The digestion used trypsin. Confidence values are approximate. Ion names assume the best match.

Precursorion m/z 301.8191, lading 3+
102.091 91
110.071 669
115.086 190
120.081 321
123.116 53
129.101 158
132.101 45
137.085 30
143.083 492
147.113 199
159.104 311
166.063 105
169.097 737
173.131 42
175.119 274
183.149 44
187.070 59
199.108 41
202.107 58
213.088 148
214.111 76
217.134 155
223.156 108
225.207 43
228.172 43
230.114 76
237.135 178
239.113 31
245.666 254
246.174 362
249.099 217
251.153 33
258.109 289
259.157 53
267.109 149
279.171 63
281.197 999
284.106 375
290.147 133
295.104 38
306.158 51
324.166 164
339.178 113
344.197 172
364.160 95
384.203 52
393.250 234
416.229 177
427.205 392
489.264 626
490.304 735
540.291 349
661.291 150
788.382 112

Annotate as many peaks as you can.
y1: 175.119
y2: 290.147
y3: 427.205
y4: 540.291
y5++: 339.178
b3: 364.160
y6-H2O: 788.382
a2: 199.108
H immonium: 110.071

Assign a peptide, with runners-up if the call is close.
PEHIHDR (confident)

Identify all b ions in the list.
b3.